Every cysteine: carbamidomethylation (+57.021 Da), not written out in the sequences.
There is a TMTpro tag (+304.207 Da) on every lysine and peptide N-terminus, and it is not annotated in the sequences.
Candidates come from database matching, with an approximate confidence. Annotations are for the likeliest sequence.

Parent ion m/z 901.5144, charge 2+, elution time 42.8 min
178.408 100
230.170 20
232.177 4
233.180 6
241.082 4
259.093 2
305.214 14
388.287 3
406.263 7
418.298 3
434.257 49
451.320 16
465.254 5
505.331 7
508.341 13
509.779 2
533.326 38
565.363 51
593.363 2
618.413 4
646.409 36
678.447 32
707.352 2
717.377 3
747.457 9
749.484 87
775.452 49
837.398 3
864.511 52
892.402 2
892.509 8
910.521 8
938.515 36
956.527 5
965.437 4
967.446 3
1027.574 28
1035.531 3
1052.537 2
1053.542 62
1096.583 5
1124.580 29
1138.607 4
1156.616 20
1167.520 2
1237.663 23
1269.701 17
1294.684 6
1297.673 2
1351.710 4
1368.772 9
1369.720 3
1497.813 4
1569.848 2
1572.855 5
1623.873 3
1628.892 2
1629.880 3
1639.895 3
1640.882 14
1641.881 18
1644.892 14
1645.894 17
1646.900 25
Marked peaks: 451.320 = y1; 508.341 = y2; 565.363 = y3; 678.447 = y4; 749.484 = y5; 864.511 = y6; 1027.574 = y7; 1156.616 = y8; 1269.701 = y9; 1368.772 = y10; 434.257 = b1; 533.326 = b2; 646.409 = b3; 775.452 = b4; 938.515 = b5; 1053.542 = b6; 1124.580 = b7; 1237.663 = b8; 1294.684 = b9; 1351.710 = b10; 1138.607 = y8-H2O; 1035.531 = b6-H2O; 406.263 = a1; 505.331 = a2; 618.413 = a3; 747.457 = a4; 910.521 = a5; 1096.583 = a7; 892.509 = p-H2O++; 305.214 = tag ion
Call: EVLEYN[Deamidated]AIGGK
Reliability: confident
Other contenders: -
Modifications: deamidation on N6
Formula: C69[13C]14H134N14[15N]4O25
Precursor error: +1.3 ppm
Backbone bonds with an ion: 10 of 10
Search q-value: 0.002
Protein match: Farnesyl pyrophosphate synthase (FDPS, P14324)
Location: 113-123
Order not fixed by the main ion series: none

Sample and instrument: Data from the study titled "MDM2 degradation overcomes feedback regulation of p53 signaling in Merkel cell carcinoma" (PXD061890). Biological source: Homo sapiens. Cleaved with trypsin. Mass spectrometer Orbitrap Fusion Lumos, fragmentation HCD.